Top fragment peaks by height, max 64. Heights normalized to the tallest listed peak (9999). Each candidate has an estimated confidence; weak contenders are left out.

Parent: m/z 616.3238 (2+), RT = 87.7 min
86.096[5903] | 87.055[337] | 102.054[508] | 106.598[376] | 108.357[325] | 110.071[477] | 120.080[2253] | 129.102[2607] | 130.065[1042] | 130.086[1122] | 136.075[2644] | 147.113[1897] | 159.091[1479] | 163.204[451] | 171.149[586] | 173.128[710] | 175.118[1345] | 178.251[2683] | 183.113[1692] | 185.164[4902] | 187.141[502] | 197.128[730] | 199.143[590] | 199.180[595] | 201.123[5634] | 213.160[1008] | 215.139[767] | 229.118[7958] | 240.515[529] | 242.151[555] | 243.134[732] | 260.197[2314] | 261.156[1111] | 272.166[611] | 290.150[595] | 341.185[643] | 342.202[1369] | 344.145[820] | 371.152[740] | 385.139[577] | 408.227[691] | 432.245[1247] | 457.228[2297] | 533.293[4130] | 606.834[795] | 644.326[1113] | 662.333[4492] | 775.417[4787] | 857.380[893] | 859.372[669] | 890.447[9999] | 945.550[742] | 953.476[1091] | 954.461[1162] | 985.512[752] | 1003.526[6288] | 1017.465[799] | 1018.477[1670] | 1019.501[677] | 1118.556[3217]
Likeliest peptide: LDIDLETGDLK, firm, 99%
Calculated monoisotopic mass: 1230.6343 Da
Mass error: -1.1 ppm
Backbone bonds with an ion: 9 of 10
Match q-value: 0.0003
Residues the ladder does not order: G8-D9
What each peak is: y8 at 890.447, b2 at 229.118, y9 at 1003.526, immonium L/I at 86.096, a2 at 201.123, y7 at 775.417, y6 at 662.333, y5 at 533.293, y10 at 1118.556, y1-H2O at 129.102, y2 at 260.197, b4 at 457.228, y1 at 147.113, b3 at 342.202, y4 at 432.245, y1-NH3 at 130.086, y6-H2O at 644.326, internal DID at 344.145, internal LE-CO at 215.139, y9-H2O at 985.512, internal LE at 243.134, immonium E at 102.054

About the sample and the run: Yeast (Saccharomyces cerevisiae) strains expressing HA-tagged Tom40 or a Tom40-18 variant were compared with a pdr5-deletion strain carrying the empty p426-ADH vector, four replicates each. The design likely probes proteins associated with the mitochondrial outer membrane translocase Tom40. Conditions of this sample: organism: Saccharomyces cerevisiae. The sample was digested using trypsin. Ions fragmented via HCD.